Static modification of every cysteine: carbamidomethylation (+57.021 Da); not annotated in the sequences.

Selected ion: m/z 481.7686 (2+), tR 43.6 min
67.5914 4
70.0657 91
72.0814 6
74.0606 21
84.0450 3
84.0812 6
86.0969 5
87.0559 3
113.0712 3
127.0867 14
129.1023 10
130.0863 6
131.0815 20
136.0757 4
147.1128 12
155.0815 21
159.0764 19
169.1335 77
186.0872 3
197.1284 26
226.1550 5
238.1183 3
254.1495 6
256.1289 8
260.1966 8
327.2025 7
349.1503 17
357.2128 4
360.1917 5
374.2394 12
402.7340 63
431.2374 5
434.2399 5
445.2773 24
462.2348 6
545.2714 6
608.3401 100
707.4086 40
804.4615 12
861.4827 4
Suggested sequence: TGPVYANLK
Confidence: 99%
Theoretical neutral mass: 961.5233 Da
Matched intensity: 95%
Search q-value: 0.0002
Protein's organism: Segatella baroniae
Order taken from the database: none
Labelled peaks:
67.5914 4 none
70.0657 91 P immonium
72.0814 6 V immonium
74.0606 21 a1
84.0450 3 none
84.0812 6 K-17 immonium
86.0969 5 L/I immonium
87.0559 3 N immonium
113.0712 3 none
127.0867 14 int. GP-28
129.1023 10 y1-18
130.0863 6 y1-17
131.0815 20 a2
136.0757 4 Y immonium
147.1128 12 y1
155.0815 21 int. GP
159.0764 19 b2
169.1335 77 int. PV-28
186.0872 3 int. AN
197.1284 26 int. PV
226.1550 5 none
238.1183 3 b3-18
254.1495 6 int. GPV
256.1289 8 b3
260.1966 8 y2
327.2025 7 none
349.1503 17 int. YAN
357.2128 4 y3-17
360.1917 5 int. PVY
374.2394 12 y3
402.7340 63 y7^2
431.2374 5 none
434.2399 5 none
445.2773 24 y4
462.2348 6 int. YANL
545.2714 6 int. PVYAN
608.3401 100 y5
707.4086 40 y6
804.4615 12 y7
861.4827 4 y8

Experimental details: organism=Segatella baroniae B14. Proteins were proteolysed with trypsin. The instrument was Q Exactive HF, and the fragmentation method was HCD.